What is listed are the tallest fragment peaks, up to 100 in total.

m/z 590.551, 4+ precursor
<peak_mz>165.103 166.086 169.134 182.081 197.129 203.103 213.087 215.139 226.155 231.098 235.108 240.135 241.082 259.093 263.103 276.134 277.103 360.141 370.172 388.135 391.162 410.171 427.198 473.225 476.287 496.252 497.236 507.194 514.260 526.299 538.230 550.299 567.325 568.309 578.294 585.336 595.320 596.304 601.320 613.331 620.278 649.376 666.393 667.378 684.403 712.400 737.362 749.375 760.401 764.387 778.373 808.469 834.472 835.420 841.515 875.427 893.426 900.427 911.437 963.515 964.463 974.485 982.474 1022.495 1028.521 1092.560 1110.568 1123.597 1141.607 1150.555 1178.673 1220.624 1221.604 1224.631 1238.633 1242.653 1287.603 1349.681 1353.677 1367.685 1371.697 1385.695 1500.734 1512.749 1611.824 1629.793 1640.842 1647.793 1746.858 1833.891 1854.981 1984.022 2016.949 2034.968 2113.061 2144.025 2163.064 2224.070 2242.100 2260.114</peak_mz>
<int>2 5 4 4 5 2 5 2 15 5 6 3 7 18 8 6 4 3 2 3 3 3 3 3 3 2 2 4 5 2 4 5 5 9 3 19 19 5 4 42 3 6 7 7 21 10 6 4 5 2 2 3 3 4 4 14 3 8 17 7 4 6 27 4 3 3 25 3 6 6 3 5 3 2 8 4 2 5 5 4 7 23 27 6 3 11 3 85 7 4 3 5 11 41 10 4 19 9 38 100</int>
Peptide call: VPKSNSVFDFQKAYKLTEEE
How sure: 99%
PTMs: none; Monoisotopic mass: 2358.1743 Da; Share of listed intensity explained: 75%; Bonds covered: 16 of 19; Source protein: Deoxyribonuclease gamma (DNASE1L3, Q13609); Location: 248-267; Protein's organism: Homo sapiens; Precursor neutral mass: 2358.175 Da; Order not fixed by the main ion series: S4-N5, T17-E18
Interpreted peaks: 277.103 [y2 +EE], 507.194 [y4 +TE], 620.278 [y5 +L], 911.437 [y7 +YK], 982.474 [y8 +A], 1110.568 [y9 +K], 1238.633 [y10 +Q], 1385.695 [y11 +F], 1500.734 [y12 +D], 1647.793 [y13 +F], 1746.858 [y14 +V], 1833.891 [y15 +S], 2034.968 [y17 +SN], 2163.064 [y18 +K], 2260.114 [y19 +P], 197.129 [b2 +VP], 526.299 [b5 +KSN], 613.331 [b6 +S], 712.400 [b7 +V], 1611.824 [b14], 259.093 [y2-H2O], 388.135 [y3-H2O], 893.426 [y7-H2O], 964.463 [y8-H2O], 1092.560 [y9-H2O], 1220.624 [y10-H2O], 1221.604 [y10-NH3], 1367.685 [y11-H2O], 1629.793 [y13-H2O], 2016.949 [y17-H2O], 2242.100 [y19-H2O], 595.320 [b6-H2O], 596.304 [b6-NH3], 169.134 [a2], 585.336 [a6], 684.403 [a7], 203.103 [int TE-CO], 213.087 [int TE-H2O], 215.139 [int LT], 226.155 [int PK], 231.098 [int TE], 235.108 [int AY], 263.103 [int FD], 276.134 [int FQ], 360.141 [int TEE], 391.162 [int DFQ], 410.171 [int FDF], 473.225 [int LTEE], 476.287 [int AYKL], 514.260 [int PKSNS], 538.230 [int FDFQ]

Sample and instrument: Species listed for the study: Homo sapiens and Human immunodeficiency virus 1. Conditions of this sample: strain: CD4.221-C*12:02; material: B lymphoblastoid cells; treatment: HIV-1 NL4-3 PolV472A infection; genotype: virus Pol V472A mutant; time: 3 days post infection; extract: HLA class I peptides (W6/32 immunoprecipitation); fraction: even fraction pool. Proteolytic digestion was not part of the sample preparation. Note that the instrument was Q Exactive HF.